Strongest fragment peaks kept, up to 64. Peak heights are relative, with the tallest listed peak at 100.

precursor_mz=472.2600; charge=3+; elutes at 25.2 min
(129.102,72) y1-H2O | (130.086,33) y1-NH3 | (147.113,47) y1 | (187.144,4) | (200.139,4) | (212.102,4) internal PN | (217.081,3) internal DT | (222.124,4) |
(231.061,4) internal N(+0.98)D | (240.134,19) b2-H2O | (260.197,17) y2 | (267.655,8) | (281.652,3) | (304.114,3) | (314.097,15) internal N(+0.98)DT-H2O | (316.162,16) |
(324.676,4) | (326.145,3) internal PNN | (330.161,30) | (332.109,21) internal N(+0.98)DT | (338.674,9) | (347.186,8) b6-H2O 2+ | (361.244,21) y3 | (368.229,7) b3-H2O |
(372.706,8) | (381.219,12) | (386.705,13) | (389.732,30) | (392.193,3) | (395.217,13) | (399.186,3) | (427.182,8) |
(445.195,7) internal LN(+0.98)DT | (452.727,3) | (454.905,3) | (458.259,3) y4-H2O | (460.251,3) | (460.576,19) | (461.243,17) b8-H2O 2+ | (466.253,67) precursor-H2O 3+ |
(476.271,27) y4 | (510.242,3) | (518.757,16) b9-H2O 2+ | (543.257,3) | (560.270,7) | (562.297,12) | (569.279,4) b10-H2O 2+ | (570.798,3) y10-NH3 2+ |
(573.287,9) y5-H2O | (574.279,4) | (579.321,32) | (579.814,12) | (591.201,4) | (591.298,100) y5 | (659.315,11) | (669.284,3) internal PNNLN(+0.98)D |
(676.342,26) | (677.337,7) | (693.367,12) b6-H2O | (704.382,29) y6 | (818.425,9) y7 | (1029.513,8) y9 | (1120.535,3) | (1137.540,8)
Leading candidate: EKKPNNLN(+0.98)DTIK
Estimated confidence: probable
Chemical formula: C60H103N17O22
Monoisotopic mass: 1413.7464 Da
Intensity explained: 64%
Cleavages seen: 8 of 11
Protein's organism: Homo sapiens
Residues whose order the peaks leave open: E1-K3, P4-N5

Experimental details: Organism(s): Homo sapiens. Digestion: trypsin. The technique used to fragment the peptides was HCD.